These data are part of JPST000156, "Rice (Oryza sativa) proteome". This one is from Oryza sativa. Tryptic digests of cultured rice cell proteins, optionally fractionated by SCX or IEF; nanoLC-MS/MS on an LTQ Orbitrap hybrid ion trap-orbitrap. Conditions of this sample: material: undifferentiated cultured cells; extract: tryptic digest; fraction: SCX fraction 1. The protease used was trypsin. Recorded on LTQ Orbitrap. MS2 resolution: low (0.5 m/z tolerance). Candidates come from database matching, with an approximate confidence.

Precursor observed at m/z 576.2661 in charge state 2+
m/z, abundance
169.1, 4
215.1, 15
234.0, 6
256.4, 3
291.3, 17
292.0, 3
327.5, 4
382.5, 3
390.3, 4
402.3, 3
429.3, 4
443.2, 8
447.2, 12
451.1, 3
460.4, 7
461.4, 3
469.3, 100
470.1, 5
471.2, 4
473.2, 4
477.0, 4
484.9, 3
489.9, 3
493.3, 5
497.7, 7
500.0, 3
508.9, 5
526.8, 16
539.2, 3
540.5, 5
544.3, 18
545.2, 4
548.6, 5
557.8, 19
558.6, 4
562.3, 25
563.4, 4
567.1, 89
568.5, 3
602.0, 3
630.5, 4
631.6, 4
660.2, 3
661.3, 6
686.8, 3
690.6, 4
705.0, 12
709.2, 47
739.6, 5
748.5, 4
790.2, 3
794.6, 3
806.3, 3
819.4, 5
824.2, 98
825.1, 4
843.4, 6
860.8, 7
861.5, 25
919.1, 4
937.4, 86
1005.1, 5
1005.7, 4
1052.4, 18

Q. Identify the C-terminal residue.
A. The residue is lysine (K).

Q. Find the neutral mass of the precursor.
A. In daltons, 1150.518, from (m/z − 1.00728) × 2.

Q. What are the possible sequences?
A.
- VDIDM(ox)DGVGSK [99%]

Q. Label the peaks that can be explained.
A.
| m/z | ion |
|---|---|
| 215.1 | b2 |
| 234.0 | y2 |
| 291.3 | y3 |
| 390.3 | y4 |
| 429.3 | y5-H2O |
| 443.2 | b4 |
| 447.2 | y5 |
| 469.3 | y9++ |
| 526.8 | y10++ |
| 544.3 | y6-H2O |
| 562.3 | y6 |
| 563.4 | y6 isotope |
| 567.1 | precursor-H2O++ |
| 705.0 | b6 |
| 709.2 | y7 |
| 806.3 | y8-H2O |
| 824.2 | y8 |
| 825.1 | y8 isotope |
| 843.4 | b8-H2O |
| 861.5 | b8 |
| 937.4 | y9 |
| 1052.4 | y10 |

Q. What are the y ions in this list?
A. y2, y3, y4, y5, y6, y7, y8, y9 and y10.

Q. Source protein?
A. Thioredoxin O, mitochondrial (Os06g0665900, Q655X0), residues 121 to 131.

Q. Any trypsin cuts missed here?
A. None were missed.

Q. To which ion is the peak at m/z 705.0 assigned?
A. m/z 705.0, ion b6, the first 6 residues (VDIDMD), charge 1+.